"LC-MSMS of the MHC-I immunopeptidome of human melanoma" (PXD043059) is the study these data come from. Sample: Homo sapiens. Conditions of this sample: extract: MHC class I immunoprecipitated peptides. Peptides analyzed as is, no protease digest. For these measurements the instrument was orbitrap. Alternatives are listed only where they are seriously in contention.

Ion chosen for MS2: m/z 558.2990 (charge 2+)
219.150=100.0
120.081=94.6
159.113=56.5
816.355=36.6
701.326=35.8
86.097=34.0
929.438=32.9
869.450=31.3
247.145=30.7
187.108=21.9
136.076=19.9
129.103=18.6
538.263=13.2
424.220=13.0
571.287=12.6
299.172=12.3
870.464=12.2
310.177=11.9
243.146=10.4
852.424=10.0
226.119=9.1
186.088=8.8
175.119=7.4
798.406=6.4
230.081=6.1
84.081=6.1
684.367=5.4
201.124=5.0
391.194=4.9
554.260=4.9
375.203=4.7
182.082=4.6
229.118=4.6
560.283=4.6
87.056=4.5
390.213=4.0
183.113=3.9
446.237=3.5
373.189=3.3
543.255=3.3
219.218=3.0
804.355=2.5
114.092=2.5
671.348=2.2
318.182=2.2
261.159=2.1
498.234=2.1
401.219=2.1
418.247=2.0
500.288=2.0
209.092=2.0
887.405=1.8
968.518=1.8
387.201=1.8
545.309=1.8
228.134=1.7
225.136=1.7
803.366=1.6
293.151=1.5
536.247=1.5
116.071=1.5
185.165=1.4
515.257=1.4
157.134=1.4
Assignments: {"182.082": "y1 +Y", "310.177": "y2 +K", "424.220": "y3 +N", "571.287": "y4 +F", "684.367": "y5 +L", "869.450": "y7 +AN", "968.518": "y8 +V", "247.145": "b2 +FV", "318.182": "b3 +A", "545.309": "b5 +NL", "293.151": "y2-NH3", "554.260": "y4-NH3", "391.194": "y6-NH3++", "852.424": "y7-NH3", "219.150": "a2", "186.088": "internal AN", "228.134": "internal NL", "243.146": "internal NK", "261.159": "internal LF", "299.172": "internal ANL", "375.203": "internal NLF", "390.213": "internal FNK", "446.237": "internal ANLF", "84.081": "immonium K-NH3", "86.097": "immonium L/I", "87.056": "immonium N", "120.081": "immonium F", "136.076": "immonium Y"}
Suggested sequence: FVANLFNKY
Chance of being right: 99%
Lower-ranked matches: none
Modified residues: none; Calculated monoisotopic mass: 1114.5811 Da; Mass error: +2.1 ppm; Cleavages seen: 8 of 8; Protein's organism: Homo sapiens; Neutral mass: 1114.583 Da; Residues whose order the peaks leave open: none
Apparently also in the isolation window: SVLDYFSER [z=2] - y1 175.119, b2 187.108, y4 538.263, y5 701.326, y6 816.355, y7 929.438